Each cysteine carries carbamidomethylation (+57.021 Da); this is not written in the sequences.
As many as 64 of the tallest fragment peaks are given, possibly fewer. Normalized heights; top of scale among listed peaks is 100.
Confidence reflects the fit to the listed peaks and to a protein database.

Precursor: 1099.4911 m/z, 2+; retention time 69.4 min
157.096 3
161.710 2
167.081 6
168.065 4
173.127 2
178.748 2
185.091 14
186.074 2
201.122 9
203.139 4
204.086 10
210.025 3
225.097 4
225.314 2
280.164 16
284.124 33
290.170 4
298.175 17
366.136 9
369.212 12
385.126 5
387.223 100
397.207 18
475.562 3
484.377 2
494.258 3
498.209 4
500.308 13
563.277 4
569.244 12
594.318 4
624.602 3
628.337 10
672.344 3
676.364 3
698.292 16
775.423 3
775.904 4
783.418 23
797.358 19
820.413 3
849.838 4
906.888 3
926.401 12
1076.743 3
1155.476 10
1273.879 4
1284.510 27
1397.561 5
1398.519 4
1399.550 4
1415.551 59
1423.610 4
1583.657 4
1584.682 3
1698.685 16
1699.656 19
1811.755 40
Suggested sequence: SHCIAEVENDEMPADLPSLA (high)
PTMs: only the fixed ones | Calculated mass: 2196.9667 Da | Error: +0.4 ppm | Explained intensity: 81% | Bonds covered: 15 of 19 | From protein: Albumin (ALB, P02768) | Position in protein: 311-330 | Taxon: Homo sapiens | Measured neutral mass: 2196.968 Da | Residues the ladder does not order: S1-H2, N9-D10, P13-A14, L19-A20
Labelled peaks:
157.096 internal-PS-CO
167.081 internal-PS-H2O
173.127 internal-SL-CO
185.091 internal-PS
201.122 internal-SL
203.139 y2
225.097 b2
280.164 internal-LPS-H2O
284.124 internal-PAD
290.170 y3
298.175 internal-LPS
369.212 y4-H2O
385.126 b3
387.223 y4
397.207 internal-PADL
494.258 internal-PADLP
498.209 b4
500.308 y5
569.244 b5
698.292 b6
783.418 y8
797.358 b7
849.838 b15 2+
926.401 b8
1155.476 b10
1284.510 b11
1398.519 b12-NH3
1415.551 b12
1583.657 b14
1698.685 b15
1811.755 b16

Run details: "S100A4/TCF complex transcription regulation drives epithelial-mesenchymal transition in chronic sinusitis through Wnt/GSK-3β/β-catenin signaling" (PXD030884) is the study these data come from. Source species: Homo sapiens. Conditions of this sample: material: nasal mucosa tissue; clinical group: chronic rhinosinusitis. Digestion enzyme: trypsin. The peptide ions were fragmented by HCD; the mass spectrometer was Q Exactive HF.